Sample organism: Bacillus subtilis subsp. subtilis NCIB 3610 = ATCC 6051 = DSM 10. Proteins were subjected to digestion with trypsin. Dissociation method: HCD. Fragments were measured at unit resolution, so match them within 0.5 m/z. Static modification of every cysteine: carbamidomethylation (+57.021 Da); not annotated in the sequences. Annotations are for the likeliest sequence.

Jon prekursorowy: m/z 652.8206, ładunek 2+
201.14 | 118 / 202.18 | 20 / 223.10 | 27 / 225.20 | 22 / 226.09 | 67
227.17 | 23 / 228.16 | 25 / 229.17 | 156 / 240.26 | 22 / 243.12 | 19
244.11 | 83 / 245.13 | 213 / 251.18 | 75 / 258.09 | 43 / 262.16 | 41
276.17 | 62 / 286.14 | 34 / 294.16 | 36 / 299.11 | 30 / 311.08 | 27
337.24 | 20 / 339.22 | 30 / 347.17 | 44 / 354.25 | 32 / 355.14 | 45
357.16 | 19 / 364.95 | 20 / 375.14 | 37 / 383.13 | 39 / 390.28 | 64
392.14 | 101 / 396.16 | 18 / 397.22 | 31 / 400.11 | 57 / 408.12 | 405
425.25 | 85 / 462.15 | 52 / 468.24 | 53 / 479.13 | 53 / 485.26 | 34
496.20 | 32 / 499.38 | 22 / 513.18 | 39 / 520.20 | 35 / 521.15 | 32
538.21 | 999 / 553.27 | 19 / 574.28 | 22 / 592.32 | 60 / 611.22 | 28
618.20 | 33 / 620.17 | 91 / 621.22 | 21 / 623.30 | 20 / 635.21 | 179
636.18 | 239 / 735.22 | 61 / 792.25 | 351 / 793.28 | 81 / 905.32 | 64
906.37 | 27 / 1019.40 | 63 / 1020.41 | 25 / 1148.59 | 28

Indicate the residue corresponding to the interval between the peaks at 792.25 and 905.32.
The gap is 113.07, which matches leucine or isoleucine (L/I), residue mass 113.08.

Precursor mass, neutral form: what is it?
Applying (m/z − 1.00728) × 2 yields 1303.627 Da.

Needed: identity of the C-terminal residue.
Lysine, symbol K.

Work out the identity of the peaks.
276.17 is y2, 375.14 is y3, 462.15 is y4, 620.17 is y6, 735.22 is y7, 792.25 is y8, 905.32 is y9, 1019.40 is y10, 286.14 is b3, 400.11 is b4, 513.18 is b5, 357.16 is y3-H2O, 383.13 is b4-NH3, 496.20 is b5-NH3, 485.26 is a5, 621.22 is y6 isotope, 793.28 is y8 isotope, 906.37 is y9 isotope, 1020.41 is y10 isotope

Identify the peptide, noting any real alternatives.
- GVENIGDGTSVEK: very strong